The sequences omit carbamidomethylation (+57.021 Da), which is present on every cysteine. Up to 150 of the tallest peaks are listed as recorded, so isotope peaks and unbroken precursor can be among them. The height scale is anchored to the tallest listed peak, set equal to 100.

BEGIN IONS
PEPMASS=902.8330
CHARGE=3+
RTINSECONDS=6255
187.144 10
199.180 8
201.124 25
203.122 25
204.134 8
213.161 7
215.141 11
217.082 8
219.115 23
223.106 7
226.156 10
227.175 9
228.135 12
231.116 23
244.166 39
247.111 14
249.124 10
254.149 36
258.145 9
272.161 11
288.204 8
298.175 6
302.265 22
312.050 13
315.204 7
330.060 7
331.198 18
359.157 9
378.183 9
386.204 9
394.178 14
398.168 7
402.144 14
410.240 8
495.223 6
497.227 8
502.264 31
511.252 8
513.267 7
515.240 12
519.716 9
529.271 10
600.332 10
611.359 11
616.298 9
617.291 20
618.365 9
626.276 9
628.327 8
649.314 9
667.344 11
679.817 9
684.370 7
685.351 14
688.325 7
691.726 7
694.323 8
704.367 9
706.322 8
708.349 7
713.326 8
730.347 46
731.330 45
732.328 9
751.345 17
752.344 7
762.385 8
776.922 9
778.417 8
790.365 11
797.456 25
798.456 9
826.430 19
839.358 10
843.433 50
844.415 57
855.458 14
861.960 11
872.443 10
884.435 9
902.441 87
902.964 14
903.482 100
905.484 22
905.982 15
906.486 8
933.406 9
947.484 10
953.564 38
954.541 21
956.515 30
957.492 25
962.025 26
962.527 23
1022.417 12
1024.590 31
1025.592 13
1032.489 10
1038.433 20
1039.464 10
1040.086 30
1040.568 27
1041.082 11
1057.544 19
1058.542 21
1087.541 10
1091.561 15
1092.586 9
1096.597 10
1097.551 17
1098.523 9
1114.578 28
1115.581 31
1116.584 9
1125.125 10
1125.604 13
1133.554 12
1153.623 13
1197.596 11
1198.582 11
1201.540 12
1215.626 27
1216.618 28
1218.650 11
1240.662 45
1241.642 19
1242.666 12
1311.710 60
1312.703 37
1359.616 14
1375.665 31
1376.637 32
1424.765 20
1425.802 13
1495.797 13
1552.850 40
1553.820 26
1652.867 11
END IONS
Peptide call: VTAADGLGVLSAVGAIASEAGVSVHSVLR
Probability correct: 99%
Chemical formula: C117H200N34O39
Calculated mass: 2705.4712 Da
Precursor error: +2.2 ppm
Share of listed intensity explained: 32%
Residues whose order the peaks leave open: V1-T2, A4-D5, A12-V13, G21-V22, S23-V24, H25-V27, L28-R29
Fragment matches:
| m/z | ion |
|---|---|
| 201.12 | b2 |
| 228.14 | int GLG |
| 244.17 | a3 |
| 254.15 | b3-H2O |
| 258.15 | int SAV |
| 272.16 | b3 |
| 288.20 | y2 |
| 359.16 | int TAAD |
| 497.23 | b6-H2O |
| 515.24 | b6 |
| 600.33 | a7 |
| 611.36 | y5 |
| 628.33 | b7 |
| 667.34 | b8-H2O |
| 685.35 | b8 |
| 704.37 | y14-NH3 2+ |
| 776.92 | y16 2+ |
| 797.46 | y7 |
| 798.46 | y7 M+1 |
| 861.96 | y18 2+ |
| 905.48 | y19 2+ |
| 905.98 | y19 2+ M+1 |
| 906.49 | y19 2+ M+2 |
| 953.56 | y9 |
| 962.03 | y20 2+ |
| 962.53 | y20 2+ M+1 |
| 1024.59 | y10 |
| 1025.59 | y10 M+1 |
| 1040.09 | y22 2+ |
| 1096.60 | y23 2+ |
| 1125.13 | y24 2+ |
| 1153.62 | y11 |
| 1240.66 | y12 |
| 1311.71 | y13 |
| 1312.70 | y13 M+1 |
| 1424.77 | y14 |
| 1495.80 | y15 |
| 1552.85 | y16 |
| 1553.82 | b18 |

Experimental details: Sample origin: Ectocarpus siliculosus. The sample: strain: Ec32; material: histones from isolated nuclei; extract: acid-extracted histones, SDS-PAGE gel band, protease digest. Proteolysis was carried out with trypsin. Acquired on Q Exactive HF-X with HCD.